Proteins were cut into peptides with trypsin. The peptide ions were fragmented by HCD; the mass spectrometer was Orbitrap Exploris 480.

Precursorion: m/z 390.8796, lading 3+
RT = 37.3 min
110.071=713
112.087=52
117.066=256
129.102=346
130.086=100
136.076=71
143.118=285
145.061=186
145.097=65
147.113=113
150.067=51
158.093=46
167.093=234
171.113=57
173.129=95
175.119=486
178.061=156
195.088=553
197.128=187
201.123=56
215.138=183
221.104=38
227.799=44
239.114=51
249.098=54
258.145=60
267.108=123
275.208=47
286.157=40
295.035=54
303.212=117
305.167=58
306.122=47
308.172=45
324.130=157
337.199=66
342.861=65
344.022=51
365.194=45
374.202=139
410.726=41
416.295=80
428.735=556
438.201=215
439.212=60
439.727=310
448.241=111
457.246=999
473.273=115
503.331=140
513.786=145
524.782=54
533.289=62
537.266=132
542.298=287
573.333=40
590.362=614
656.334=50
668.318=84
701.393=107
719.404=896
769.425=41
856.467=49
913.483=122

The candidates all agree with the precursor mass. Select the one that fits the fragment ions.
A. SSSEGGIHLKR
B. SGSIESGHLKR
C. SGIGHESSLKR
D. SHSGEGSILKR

C
b and y ions with a match: 4 for A, 6 for B, 14 for C and 4 for D.

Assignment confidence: high
Ion assignments: 110.071 [immonium H], 112.087 [immonium R-NH3], 117.066 [a2], 143.118 [internal GI-CO], 145.061 [b2], 158.093 [y1-NH3], 167.093 [internal GH-CO], 171.113 [internal GI], 173.129 [internal SL-CO], 175.119 [y1], 195.088 [internal GH], 201.123 [internal SL], 239.114 [internal HE-CO], 249.098 [internal HE-H2O], 258.145 [b3], 267.108 [internal HE], 303.212 [y2], 305.167 [y8 3+], 306.122 [internal GHE-H2O], 308.172 [internal IGH], 324.130 [internal GHE], 342.861 [y9 3+], 365.194 [internal GIGH], 416.295 [y3], 428.735 [y7 2+], 448.241 [y8-H2O 2+], 457.246 [y8 2+], 503.331 [y4], 513.786 [y9 2+], 533.289 [y10-H2O 2+], 542.298 [y10 2+], 573.333 [y5-NH3], 590.362 [y5], 701.393 [y6-H2O], 719.404 [y6], 856.467 [y7], 913.483 [y8]